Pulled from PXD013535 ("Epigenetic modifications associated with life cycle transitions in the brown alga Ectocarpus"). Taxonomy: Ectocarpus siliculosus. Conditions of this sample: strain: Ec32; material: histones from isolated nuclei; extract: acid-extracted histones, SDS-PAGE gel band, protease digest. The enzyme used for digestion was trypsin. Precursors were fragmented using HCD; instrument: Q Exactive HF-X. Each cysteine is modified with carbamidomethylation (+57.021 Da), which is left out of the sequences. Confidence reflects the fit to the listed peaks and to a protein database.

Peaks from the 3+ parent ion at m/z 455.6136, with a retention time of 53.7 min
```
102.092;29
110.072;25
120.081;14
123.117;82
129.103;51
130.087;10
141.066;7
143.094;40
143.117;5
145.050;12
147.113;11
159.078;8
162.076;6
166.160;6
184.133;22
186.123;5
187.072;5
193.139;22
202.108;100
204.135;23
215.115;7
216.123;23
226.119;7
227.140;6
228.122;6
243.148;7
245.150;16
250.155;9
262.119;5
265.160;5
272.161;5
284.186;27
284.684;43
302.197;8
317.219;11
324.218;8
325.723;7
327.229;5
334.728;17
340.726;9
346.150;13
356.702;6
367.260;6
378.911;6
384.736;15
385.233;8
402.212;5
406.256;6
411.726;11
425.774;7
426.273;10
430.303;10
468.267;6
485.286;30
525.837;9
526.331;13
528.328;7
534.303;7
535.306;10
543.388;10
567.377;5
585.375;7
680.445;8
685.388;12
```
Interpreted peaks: y1 +K 147.113, y2 +G 204.135, y3 +I 317.219, y4 +L 430.303, y5 +L 543.388, y6 +H 680.445, y6++ 340.726, y10++ 525.837, b2 +AD 187.072, b7 685.388, b8++ +H 411.726, b9++ +L 468.267, y1-H2O 129.103, y1-NH3 130.087, y2-H2O 186.123, a2 159.078, Imm-H 110.072
Best candidate: ADKTGIVHLLIGK - 99%
Modified residues: none
Mass error: +0.2 ppm
Bond coverage: 8 of 12
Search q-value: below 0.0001
Protein: Large ribosomal subunit protein uL1c (rpl1, D1J715)
Protein positions: 164-176
Observed mass: 1363.819 Da
Residues whose order the peaks leave open: A1-D2, T4-V7